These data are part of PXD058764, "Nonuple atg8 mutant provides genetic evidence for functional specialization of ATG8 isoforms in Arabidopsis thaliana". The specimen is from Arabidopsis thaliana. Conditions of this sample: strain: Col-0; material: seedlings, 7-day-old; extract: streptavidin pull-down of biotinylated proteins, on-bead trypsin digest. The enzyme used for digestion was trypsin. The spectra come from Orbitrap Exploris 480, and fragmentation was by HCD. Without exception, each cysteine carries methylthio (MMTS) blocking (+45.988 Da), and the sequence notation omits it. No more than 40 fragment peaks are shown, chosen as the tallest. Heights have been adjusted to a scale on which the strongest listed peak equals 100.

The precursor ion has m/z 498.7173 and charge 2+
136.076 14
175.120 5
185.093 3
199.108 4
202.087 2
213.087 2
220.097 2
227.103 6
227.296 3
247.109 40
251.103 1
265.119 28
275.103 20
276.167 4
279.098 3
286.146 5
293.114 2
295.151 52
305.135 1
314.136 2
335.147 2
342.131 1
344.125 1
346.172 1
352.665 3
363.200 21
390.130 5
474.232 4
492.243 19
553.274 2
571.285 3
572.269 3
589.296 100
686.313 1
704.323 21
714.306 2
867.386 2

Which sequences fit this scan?
- EYDPESTR, confident, 99%

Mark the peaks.
136.08 imm Y; 175.12 y(1); 185.09 int. DP-CO; 199.11 int. PE-CO; 213.09 int. DP; 227.10 int. PE; 251.10 int. YD-CO; 265.12 a(2); 275.10 b(2)-H2O; 276.17 y(2); 279.10 int. YD; 286.15 y(5)-H2O++; 293.11 b(2); 295.15 y(5)++; 314.14 int. PES; 342.13 int. DPE; 346.17 y(3)-NH3; 352.67 y(6)++; 363.20 y(3); 390.13 b(3)-H2O; 474.23 y(4)-H2O; 492.24 y(4); 571.29 y(5)-H2O; 572.27 y(5)-NH3; 589.30 y(5); 686.31 y(6)-H2O; 704.32 y(6); 867.39 y(7)

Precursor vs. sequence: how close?
The mass error is +0.4 ppm, as the calculated m/z is 498.7171.

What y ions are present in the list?
y1, y2, y3, y4, y5, y6 and y7.

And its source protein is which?
Dynamin-2A (DRP2A, Q9SE83), residues 191 to 198; it is shared, with other genes numbering 6.

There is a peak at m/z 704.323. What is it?
Identity of m/z 704.323: y(6) - the last 6 residues (DPESTR), charge 1+.